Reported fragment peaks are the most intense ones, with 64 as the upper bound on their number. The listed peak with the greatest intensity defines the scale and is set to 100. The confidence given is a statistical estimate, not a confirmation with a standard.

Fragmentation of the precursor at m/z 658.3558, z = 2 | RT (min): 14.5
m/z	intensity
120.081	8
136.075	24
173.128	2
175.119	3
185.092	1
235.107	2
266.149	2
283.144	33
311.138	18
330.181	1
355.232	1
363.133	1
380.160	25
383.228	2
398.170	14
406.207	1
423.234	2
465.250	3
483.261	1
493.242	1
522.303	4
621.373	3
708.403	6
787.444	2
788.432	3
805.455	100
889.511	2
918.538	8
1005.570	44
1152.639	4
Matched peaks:
- 175.119: y_1
- 423.234: y_3
- 522.303: y_4
- 621.373: y_5
- 708.403: y_6
- 805.455: y_7
- 918.538: y_8
- 1005.570: y_9
- 1152.639: y_10
- 311.138: b_2
- 398.170: b_3
- 406.207: y_3-NH3
- 787.444: y_7-H2O
- 788.432: y_7-NH3
- 380.160: b_3-H2O
- 493.242: b_4-H2O
- 283.144: a_2
- 185.092: internal-PS
- 235.107: internal-FS
- 383.228: internal-PSVV
- 120.081: immonium F
- 136.075: immonium Y
Match: YFSLPSVVFTR, 99%
Formula: C64H94N14O16
Error: -0.1 ppm
Matched intensity: 96%
Bonds covered: 9 of 10
Precursor neutral mass: 1314.697 Da
Residues whose order the peaks leave open: F9-T10

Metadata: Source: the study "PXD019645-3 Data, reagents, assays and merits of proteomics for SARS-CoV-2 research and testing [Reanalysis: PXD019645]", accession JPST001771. Experimental condition: material: cells. Cleavage enzyme: trypsin. MS/MS acquired on Orbitrap Fusion Lumos.